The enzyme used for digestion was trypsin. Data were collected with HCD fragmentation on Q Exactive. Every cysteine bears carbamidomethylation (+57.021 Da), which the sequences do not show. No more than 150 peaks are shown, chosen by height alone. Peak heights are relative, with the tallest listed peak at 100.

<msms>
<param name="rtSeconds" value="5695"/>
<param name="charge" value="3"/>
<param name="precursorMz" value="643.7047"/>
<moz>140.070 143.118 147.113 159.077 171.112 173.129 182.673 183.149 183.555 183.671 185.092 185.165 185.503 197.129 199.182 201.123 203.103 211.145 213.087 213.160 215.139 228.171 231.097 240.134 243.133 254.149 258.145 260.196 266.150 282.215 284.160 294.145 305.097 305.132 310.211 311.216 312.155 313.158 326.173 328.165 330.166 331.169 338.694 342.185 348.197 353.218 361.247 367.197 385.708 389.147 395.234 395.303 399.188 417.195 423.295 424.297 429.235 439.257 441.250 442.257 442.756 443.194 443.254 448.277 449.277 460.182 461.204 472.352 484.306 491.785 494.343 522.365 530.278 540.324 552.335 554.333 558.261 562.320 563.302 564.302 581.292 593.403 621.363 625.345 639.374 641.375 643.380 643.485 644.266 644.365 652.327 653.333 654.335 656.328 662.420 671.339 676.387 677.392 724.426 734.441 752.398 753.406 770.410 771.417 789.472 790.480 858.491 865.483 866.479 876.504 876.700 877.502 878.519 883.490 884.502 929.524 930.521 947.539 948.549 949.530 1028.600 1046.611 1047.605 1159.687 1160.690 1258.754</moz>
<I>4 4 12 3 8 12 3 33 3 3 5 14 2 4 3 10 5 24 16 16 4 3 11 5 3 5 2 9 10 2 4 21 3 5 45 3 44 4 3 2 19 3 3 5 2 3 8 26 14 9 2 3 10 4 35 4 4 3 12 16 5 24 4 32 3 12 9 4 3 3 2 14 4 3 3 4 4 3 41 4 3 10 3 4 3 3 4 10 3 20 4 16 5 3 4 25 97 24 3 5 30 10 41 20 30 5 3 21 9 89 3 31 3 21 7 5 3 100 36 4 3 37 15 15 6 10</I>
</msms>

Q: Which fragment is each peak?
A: 147.11 = y1 +K; 260.20 = y2 +I; 361.25 = y3 +T; 448.28 = y4 +S; 563.30 = y5 +D; 676.39 = y6 +I; 338.69 = y6++; 789.47 = y7 +I; 395.23 = y7++; 876.50 = y8 +S; 947.54 = y9 +A; 1046.61 = y10 +V; 1159.69 = y11 +L; 1258.75 = y12 +V; 231.10 = b2 +ET; 330.17 = b3 +V; 461.20 = b4 +M; 558.26 = b5 +P; 671.34 = b6 +I; 770.41 = b7 +V; 883.49 = b8 +L; 858.49 = y8-H2O; 929.52 = y9-H2O; 1028.60 = y10-H2O; 621.36 = y12-NH3++; 213.09 = b2-H2O; 312.16 = b3-H2O; 443.19 = b4-H2O; 653.33 = b6-H2O; 752.40 = b7-H2O; 865.48 = b8-H2O; 203.10 = a2; 143.12 = int. VA-CO; 159.08 = int. AS; 171.11 = int. VA; 173.13 = int. TV-CO; 183.15 = int. PI-CO; 185.17 = int. IV-CO; 197.13 = int. TI-H2O; 201.12 = int. TV; 211.15 = int. PI; 213.16 = int. IV; 215.14 = int. TI; 240.13 = int. VAS-H2O; 258.15 = int. VAS; 310.21 = int. PIV; 342.19 = int. MPI; 417.20 = int. IDST; 423.30 = int. PIVL; 429.24 = int. SIID; 441.25 = int. VMPI; 522.37 = int. PIVLV; 593.40 = int. PIVLVA; 311.22 = int. PIV isotope; 313.16 = b3-H2O isotope; 331.17 = b3 isotope; 424.30 = int. PIVL isotope; 449.28 = y4 isotope; 564.30 = y5 isotope; 654.34 = b6-H2O isotope; 677.39 = y6 isotope; 753.41 = b7-H2O isotope; 771.42 = b7 isotope; 790.48 = y7 isotope; 866.48 = b8-H2O isotope; 877.50 = y8 isotope; 930.52 = y9-H2O isotope; 948.55 = y9 isotope; 1047.61 = y10 isotope; 1160.69 = y11 isotope

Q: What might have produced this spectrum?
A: ETVMPIVLVASIIDSTIK [0.99]

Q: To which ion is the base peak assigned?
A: For m/z 947.539, the assignment is y9: the last 9 residues (ASIIDSTIK), charge 1+.

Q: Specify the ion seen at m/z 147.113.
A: m/z 147.113 represents y1, namely the last residue (K), charge 1+.

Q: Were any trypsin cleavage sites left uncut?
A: There are none.